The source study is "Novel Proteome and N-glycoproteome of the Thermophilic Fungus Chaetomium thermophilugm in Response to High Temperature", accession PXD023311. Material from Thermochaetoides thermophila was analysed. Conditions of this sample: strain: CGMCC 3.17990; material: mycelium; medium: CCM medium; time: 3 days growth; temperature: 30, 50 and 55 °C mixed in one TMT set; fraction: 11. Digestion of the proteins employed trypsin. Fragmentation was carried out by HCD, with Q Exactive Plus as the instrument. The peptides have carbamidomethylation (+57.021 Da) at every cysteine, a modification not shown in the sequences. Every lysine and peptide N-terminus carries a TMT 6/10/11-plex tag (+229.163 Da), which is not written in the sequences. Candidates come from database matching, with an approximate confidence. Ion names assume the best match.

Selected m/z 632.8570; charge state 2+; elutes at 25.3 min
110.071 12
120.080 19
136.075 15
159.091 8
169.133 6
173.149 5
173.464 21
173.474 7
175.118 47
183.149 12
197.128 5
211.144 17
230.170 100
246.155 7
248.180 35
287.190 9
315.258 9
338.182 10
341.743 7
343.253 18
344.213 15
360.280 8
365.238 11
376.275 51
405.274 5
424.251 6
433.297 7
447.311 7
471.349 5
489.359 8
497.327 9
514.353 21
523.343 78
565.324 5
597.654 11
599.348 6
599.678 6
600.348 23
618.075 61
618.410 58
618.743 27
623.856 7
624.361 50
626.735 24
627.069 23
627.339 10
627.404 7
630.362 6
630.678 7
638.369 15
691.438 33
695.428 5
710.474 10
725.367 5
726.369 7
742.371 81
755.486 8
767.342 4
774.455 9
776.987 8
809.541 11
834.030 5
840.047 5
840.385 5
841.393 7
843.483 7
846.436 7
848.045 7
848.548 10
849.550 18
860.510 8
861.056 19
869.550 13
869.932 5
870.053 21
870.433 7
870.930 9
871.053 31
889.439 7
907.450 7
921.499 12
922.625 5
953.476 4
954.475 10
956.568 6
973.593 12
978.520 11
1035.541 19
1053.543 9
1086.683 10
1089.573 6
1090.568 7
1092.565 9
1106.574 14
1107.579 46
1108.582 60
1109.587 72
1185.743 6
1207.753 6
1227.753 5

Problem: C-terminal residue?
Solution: Lysine, K.

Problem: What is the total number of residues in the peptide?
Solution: Length: 7 residues.

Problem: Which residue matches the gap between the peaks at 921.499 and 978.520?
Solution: Taking the difference yields 57.021, in agreement with glycine (G), residue mass 57.021.

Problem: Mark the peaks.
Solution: cleaved tag 230.170, b5 742.371, y2 523.343, y1 376.275, immonium F 120.080, b2 344.213, y3 638.369, y5 921.499, y6 978.520, b4 627.339, b1 287.190, immonium W 159.091, precursor-H2O^2 623.856, b6 889.439, a4 599.348

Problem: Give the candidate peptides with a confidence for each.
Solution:
* GGPWDFK (prob. 95%)

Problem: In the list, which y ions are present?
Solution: y1, y2, y3, y5 and y6.